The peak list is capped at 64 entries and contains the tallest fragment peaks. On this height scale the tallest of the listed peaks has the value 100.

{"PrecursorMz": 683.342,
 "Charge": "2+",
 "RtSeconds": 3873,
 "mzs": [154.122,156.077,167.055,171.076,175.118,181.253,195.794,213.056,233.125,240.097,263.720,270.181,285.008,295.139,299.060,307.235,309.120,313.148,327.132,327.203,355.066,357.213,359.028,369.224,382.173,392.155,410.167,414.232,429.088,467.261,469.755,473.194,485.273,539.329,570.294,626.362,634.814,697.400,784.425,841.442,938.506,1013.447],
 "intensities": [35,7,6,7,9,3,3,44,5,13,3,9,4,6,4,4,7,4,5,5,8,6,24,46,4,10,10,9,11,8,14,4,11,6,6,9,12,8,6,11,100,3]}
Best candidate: [Gln->pyro-Glu]-QQSTPGSASGLPPR
Match probability: 99%
Formula: C57H92N18O21 | Theoretical neutral mass: 1364.6684 Da | Matched intensity: 49% | Bonds covered: 10 of 13 | Organism: Chlamydomonas reinhardtii | Precursor neutral mass: 1364.669 Da
Fragment annotation: {"175.12": "y1", "240.10": "b2", "309.12": "b3-H2O", "313.15": "int(PGSA)", "327.13": "b3", "369.22": "y3", "410.17": "b4-H2O", "469.76": "y10++", "539.33": "y5", "626.36": "y6", "697.40": "y7", "784.43": "y8", "841.44": "y9", "938.51": "y10"}

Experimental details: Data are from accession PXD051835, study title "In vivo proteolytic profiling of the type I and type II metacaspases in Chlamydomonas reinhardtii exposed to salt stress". In terms of species, the sample is from Chlamydomonas reinhardtii. Digestion: trypsin. What were the spectra measured on? Q Exactive HF.